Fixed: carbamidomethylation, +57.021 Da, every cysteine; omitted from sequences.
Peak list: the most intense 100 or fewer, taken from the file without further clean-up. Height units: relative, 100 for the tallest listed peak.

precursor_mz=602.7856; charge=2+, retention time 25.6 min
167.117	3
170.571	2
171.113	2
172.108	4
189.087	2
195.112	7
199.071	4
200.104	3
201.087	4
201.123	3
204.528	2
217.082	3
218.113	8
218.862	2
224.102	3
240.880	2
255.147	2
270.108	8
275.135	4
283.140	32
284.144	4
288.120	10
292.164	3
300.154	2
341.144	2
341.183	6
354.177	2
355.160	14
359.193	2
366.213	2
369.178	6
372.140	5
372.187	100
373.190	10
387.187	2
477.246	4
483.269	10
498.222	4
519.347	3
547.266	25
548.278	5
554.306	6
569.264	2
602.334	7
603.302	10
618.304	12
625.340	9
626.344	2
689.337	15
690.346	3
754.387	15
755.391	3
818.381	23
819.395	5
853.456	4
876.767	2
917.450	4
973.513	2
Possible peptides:
- ESAVEAAPAM[+15.9949]GR, probability 0.99
Calculated mass: 1203.5554 Da; Bonds covered: 6 of 11; Organism: Mus musculus; Order taken from the database: E1-S2, P8-R12
Matched peaks: {"189.087": "a2", "199.071": "b2-H2O", "217.082": "b2", "270.108": "b3-H2O", "288.120": "b3", "300.154": "internal AVE", "359.193": "a4", "369.178": "b4-H2O", "387.187": "b4", "483.269": "y5-CH4SO", "498.222": "b5-H2O", "547.266": "y5", "554.306": "y6-CH4SO", "618.304": "y6", "625.340": "y7-CH4SO", "626.344": "y7-CH4SO isotope", "689.337": "y7", "690.346": "y7 isotope", "754.387": "y8-CH4SO", "755.391": "y8-CH4SO isotope", "818.381": "y8", "853.456": "y9-CH4SO", "917.450": "y9"}

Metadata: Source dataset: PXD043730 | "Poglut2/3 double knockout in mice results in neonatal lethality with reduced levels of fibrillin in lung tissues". The material is from Mus musculus. The protease here was trypsin. Instrument: Q Exactive (fragmentation by HCD).